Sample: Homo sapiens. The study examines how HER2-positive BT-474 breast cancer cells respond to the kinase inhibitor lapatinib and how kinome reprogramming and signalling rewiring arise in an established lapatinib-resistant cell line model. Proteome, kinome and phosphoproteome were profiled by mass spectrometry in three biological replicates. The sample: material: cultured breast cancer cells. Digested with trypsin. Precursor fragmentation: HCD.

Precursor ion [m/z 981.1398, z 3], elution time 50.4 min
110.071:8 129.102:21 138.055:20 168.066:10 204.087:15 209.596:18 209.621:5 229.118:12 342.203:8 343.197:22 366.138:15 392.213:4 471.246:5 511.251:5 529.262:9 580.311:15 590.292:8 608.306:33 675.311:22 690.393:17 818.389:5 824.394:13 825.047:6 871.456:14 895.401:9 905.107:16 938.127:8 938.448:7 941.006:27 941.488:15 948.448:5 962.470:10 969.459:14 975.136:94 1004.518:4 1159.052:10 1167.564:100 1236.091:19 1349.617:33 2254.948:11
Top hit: EVLEHPWITANSSKPSNC(cam)QNKESASK (0.90)
Chemical formula: C124H197N37O44S | Monoisotopic mass: 2940.4036 Da | Mass error: -2.0 ppm | From protein: Aurora kinase A (AURKA, O14965) | Order not fixed by the main ion series: P6-I8, T9-K14, P15-E22, S23-K26
Fragment annotation:
m/z 110.071: Imm-H
m/z 129.102: y1-H2O
m/z 229.118: b2
m/z 342.203: b3
m/z 392.213: y4
m/z 471.246: b4
m/z 580.311: a5
m/z 590.292: b5-H2O
m/z 608.306: b5
m/z 675.311: y12 2+
m/z 905.107: y24 3+
m/z 938.127: y25 3+
m/z 969.459: y18 2+
m/z 975.136: precursor-H2O 3+
m/z 1004.518: b8
m/z 1159.052: y21-NH3 2+
m/z 1167.564: y21 2+
m/z 1236.091: y22 2+
m/z 1349.617: y12